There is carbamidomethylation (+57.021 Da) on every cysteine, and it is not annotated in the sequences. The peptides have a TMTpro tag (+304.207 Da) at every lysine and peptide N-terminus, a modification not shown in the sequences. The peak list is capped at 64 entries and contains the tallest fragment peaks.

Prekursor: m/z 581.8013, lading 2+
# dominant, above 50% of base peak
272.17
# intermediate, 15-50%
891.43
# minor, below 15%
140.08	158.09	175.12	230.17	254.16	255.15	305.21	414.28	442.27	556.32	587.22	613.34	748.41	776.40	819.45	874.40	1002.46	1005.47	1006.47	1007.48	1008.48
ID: HNGYDPR (confidence 99%)
Modifications: only the fixed ones | Elemental formula: C44[13C]7H76N14[15N]2O15 | Precursor error: +2.5 ppm | Backbone bonds with an ion: 6 of 6 | Precursor neutral mass: 1161.588 Da
Fragment ions: y1-NH3 (158.09), y1 (175.12), y2-H2O (254.16), y2-NH3 (255.15), y2 (272.17), whole tag (305.21), a1 (414.28), b1 (442.27), b2 (556.32), b3 (613.34), a4 (748.41), b4 (776.40), b5-NH3 (874.40), b5 (891.43)

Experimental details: The sample was prepared from Mus musculus. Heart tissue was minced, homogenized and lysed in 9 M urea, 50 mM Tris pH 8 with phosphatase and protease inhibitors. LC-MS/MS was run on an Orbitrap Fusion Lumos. The sample: material: heart. Digestion was done with trypsin. Setup: Orbitrap Fusion Lumos, HCD.